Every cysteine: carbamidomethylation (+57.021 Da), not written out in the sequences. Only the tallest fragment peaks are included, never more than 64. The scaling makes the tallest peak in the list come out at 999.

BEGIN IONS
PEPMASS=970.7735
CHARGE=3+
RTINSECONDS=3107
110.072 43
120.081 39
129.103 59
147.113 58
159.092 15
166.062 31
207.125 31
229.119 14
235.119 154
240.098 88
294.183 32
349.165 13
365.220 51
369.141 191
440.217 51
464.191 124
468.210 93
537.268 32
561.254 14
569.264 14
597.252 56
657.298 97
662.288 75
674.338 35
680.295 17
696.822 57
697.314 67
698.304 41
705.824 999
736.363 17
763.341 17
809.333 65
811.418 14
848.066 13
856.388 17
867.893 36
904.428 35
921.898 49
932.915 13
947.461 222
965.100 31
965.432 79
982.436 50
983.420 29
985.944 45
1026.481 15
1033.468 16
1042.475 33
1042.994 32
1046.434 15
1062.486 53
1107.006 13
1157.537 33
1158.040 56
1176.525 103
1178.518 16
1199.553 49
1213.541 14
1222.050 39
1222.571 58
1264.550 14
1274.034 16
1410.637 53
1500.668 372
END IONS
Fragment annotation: imm(H) = 110.072, imm(F) = 120.081, y1-H2O = 129.103, y1 = 147.113, imm(W) = 159.092, internal PH-CO = 207.125, internal EV = 229.119, internal PH = 235.119, b2 = 240.098, y2 = 294.183, internal PHN = 349.165, y3 = 365.220, b3 = 369.141, a4 = 440.217, internal DPHN = 464.191, b4 = 468.210, y5 = 537.268, b5 = 597.252, y12++ = 657.298, b6-H2O = 680.295, y13-H2O++ = 696.822, y13-NH3++ = 697.314, b6 = 698.304, y13++ = 705.824, y7 = 736.363, y14++ = 763.341, b7-H2O = 809.333, y22+++ = 848.066, y15++ = 856.388, b14++ = 867.893, y16++ = 921.898, y9 = 947.461, precursor-NH3+++ = 965.100, precursor-NH3+++ 13C = 965.432, b16++ = 982.436, y17++ = 985.944, y10 = 1062.486, y19++ = 1107.006, y20++ = 1157.537, y20++ 13C = 1158.040, y11 = 1176.525, b20-H2O++ = 1178.518, b10 = 1199.553, y21-NH3++ = 1213.541, y21++ = 1222.050, b22-H2O++ = 1264.550, y13 = 1410.637, b12 = 1500.668
Best match: [-17.0265]-QQEVETELKMWDPHNDPNAQGDAFK - 99%
Mods: cyclisation to pyroglutamate on the N-terminus | Monoisotopic mass: 2909.2926 Da | Error: +2.1 ppm | Cleavages seen: 19 of 24 | Protein match: U1 small nuclear ribonucleoprotein 70 kDa (SNRNP70, P08621) | Position in protein: 79-103

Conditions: Species of origin: Homo sapiens. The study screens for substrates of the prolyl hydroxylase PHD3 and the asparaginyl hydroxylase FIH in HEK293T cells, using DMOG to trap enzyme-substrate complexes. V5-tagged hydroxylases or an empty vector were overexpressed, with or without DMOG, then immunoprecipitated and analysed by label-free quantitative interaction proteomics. The peptides come from proteins digested with trypsin. The peptide ions were fragmented by HCD.